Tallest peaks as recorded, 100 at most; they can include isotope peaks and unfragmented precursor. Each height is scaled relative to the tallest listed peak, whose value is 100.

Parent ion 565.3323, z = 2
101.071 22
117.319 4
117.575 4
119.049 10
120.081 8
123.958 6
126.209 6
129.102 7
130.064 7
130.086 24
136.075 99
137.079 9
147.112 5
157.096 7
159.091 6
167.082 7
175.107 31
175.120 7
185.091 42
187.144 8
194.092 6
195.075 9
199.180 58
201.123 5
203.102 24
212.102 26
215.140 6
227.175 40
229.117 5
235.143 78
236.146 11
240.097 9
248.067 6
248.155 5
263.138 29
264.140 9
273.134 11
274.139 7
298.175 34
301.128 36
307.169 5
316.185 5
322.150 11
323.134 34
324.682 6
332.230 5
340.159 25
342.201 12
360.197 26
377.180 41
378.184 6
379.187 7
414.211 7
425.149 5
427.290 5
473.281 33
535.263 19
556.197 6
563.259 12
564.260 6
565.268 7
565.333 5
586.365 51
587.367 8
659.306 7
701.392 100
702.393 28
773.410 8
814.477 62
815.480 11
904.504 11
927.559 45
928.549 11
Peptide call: TTLLDILANR
Chance of being right: 0.99
Formula: C49H88N14O16
Calculated monoisotopic mass: 1128.6503 Da
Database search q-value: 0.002
Protein match: ABC transporter G family member 22 (abcG22, Q55DA0)
Location: 74-83
Measured neutral mass: 1128.650 Da
Ions assigned:
y6 701.392
y7 814.477
y5 586.365
y8 927.559
b2-H2O 185.091
b3-H2O 298.175
y4 473.281
a2 175.107
y6 iso1 702.393
y3 360.197
b2 203.102
internal LLD 342.201
y7 iso1 815.480
y5 iso1 587.367
y1 175.120
b3 316.185
precursor^2 565.333

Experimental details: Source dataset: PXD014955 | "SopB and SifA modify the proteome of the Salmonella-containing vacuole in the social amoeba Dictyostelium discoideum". Organisms in this study: Dictyostelium discoideum and Salmonella enterica subsp. enterica serovar Typhimurium str. 14028S. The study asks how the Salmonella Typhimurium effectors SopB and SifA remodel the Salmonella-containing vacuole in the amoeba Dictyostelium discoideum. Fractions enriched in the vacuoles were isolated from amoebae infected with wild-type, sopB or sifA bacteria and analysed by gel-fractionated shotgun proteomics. Experimental condition: fraction: gel slice 7. Digestion enzyme: trypsin. Fragmentation was carried out by HCD, with Q Exactive as the instrument.